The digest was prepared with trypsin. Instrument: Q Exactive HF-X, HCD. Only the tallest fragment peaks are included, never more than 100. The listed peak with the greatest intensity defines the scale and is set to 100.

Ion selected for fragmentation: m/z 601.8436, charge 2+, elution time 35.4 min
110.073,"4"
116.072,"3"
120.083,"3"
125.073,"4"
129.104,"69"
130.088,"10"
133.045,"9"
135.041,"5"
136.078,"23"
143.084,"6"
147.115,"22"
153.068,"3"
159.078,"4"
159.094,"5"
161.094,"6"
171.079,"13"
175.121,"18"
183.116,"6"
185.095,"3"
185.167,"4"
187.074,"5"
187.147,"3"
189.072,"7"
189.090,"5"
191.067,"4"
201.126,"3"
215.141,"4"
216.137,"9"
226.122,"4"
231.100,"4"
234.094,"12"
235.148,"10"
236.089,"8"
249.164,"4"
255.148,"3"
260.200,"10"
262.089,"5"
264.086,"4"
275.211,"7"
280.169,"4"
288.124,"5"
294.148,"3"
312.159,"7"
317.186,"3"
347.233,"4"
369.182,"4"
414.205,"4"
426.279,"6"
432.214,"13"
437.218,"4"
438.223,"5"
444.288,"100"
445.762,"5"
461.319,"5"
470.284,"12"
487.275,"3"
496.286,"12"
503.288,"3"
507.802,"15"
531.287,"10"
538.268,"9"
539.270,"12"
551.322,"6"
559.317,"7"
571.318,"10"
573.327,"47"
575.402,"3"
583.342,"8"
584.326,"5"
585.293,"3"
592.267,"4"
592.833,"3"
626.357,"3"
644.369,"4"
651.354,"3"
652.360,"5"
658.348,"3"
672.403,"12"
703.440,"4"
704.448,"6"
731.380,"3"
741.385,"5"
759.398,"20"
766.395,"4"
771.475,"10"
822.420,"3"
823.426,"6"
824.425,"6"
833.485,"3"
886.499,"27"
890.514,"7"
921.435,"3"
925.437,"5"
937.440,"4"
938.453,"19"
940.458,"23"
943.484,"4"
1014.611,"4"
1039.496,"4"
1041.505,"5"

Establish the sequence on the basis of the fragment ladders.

With m/z 601.8436 and charge 2+, the precursor has a neutral mass of 1201.673 Da.

The y ions, taken from the C-terminus, build up from water plus a proton (19.018):
y1 147.115: +128.097 = K
y2 260.200: +113.085 = L/I
y3 347.233: +87.033 = S
y4 444.288: +97.055 = P
y5 559.317: +115.029 = D
y6 672.403: +113.086 = L/I
y7 771.475: +99.072 = V
y8 886.499: +115.024 = D
End of the y ladder to MH+: 316.18 = an unread stretch

b ions: N-terminus first, starting mass one proton (1.007):
b2 189.090: +188.083 = a gap that may be S + T (this step gives no order)
b3 317.186: +128.096 = K
b4 432.214: +115.028 = D
b5 531.287: +99.073 = V
b6 644.369: +113.082 = L/I
b7 759.398: +115.029 = D
b9 943.484: +184.086 = a gap that may be P + S (this step gives no order)
The last b ion falls 241.19 short of MH+ minus water, which corresponds to a gap that may be K + L/I (this step gives no order)

These singly charged ions give only part of the sequence: {188.083}KDVLDPSLK. Read L as L or I.

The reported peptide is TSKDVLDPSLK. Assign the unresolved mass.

188.083 Da is TS, whose residues add up to 188.080.
Peptide mass: 1201.655 Da (calculated).

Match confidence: high
Ion assignments:
| m/z | ion |
|---|---|
| 147.115 | y1 |
| 260.200 | y2 |
| 347.233 | y3 |
| 444.288 | y4 |
| 559.317 | y5 |
| 672.403 | y6 |
| 771.475 | y7 |
| 886.499 | y8 |
| 507.802 | y9++ |
| 551.322 | y10++ |
| 189.090 | b2 |
| 317.186 | b3 |
| 432.214 | b4 |
| 531.287 | b5 |
| 644.369 | b6 |
| 759.398 | b7 |
| 943.484 | b9 |
| 129.104 | y1-H2O |
| 130.088 | y1-NH3 |
| 426.279 | y4-H2O |
| 171.079 | b2-H2O |
| 414.205 | b4-H2O |
| 626.357 | b6-H2O |
| 741.385 | b7-H2O |
| 161.094 | a2 |
| 503.288 | a5 |
| 592.833 | precursor-H2O++ |